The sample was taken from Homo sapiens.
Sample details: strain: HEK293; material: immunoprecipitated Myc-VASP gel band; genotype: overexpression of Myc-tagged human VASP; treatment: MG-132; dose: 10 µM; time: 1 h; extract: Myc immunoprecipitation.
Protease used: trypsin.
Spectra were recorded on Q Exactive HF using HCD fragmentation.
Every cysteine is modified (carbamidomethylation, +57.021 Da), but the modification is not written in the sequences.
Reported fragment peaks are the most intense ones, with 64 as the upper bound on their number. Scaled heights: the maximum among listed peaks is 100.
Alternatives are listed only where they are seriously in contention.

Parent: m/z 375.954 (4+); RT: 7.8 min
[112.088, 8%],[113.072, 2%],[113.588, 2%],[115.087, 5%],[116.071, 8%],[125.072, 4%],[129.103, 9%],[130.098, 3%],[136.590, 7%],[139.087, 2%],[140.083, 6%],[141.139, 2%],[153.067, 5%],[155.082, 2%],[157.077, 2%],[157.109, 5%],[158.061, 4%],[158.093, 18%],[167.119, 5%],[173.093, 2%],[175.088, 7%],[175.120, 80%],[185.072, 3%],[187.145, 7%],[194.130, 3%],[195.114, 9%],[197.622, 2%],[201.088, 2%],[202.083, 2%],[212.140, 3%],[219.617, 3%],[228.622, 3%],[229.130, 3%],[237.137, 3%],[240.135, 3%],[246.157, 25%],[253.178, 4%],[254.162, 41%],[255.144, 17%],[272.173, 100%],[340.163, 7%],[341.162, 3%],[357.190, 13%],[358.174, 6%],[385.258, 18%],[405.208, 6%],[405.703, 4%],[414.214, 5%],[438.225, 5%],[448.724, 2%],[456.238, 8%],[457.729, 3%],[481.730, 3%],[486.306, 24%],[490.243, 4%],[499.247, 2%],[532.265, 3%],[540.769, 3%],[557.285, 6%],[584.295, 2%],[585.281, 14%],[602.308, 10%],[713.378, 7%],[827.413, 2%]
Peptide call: RPW[Oxidation]EKNSTTLPR [80%] or RP[Oxidation]WEKNSTTLPR [10%]
Same sequence; the site is what is uncertain.
Source protein: Vasodilator-stimulated phosphoprotein (VASP, P50552) | Residues: 308-319 | Taxon: Homo sapiens
Interpreted peaks, assuming the first:
[112.088, 8%] imm R-NH3,[113.072, 2%] n/a,[113.588, 2%] n/a,[115.087, 5%] n/a,[116.071, 8%] n/a,[125.072, 4%] n/a,[129.103, 9%] n/a,[130.098, 3%] n/a,[136.590, 7%] y2++,[139.087, 2%] n/a,[140.083, 6%] n/a,[141.139, 2%] n/a,[153.067, 5%] n/a,[155.082, 2%] n/a,[157.077, 2%] n/a,[157.109, 5%] y1-H2O,[158.061, 4%] n/a,[158.093, 18%] y1-NH3,[167.119, 5%] n/a,[173.093, 2%] n/a,[175.088, 7%] n/a,[175.120, 80%] y1,[185.072, 3%] n/a,[187.145, 7%] n/a,[194.130, 3%] n/a,[195.114, 9%] n/a,[197.622, 2%] n/a,[201.088, 2%] n/a,[202.083, 2%] int NS,[212.140, 3%] n/a,[219.617, 3%] b3-H2O++,[228.622, 3%] b3++,[229.130, 3%] n/a,[237.137, 3%] b2-NH3,[240.135, 3%] n/a,[246.157, 25%] n/a,[253.178, 4%] n/a,[254.162, 41%] b2,[255.144, 17%] y2-NH3,[272.173, 100%] y2,[340.163, 7%] n/a,[341.162, 3%] n/a,[357.190, 13%] b5++,[358.174, 6%] n/a,[385.258, 18%] y3,[405.208, 6%] b6-H2O++,[405.703, 4%] b6-NH3++,[414.214, 5%] b6++,[438.225, 5%] b3-H2O,[448.724, 2%] b7-H2O++,[456.238, 8%] b3,[457.729, 3%] b7++,[481.730, 3%] n/a,[486.306, 24%] y4,[490.243, 4%] n/a,[499.247, 2%] b8-H2O++,[532.265, 3%] n/a,[540.769, 3%] n/a,[557.285, 6%] a4,[584.295, 2%] n/a,[585.281, 14%] b4,[602.308, 10%] n/a,[713.378, 7%] b5,[827.413, 2%] b6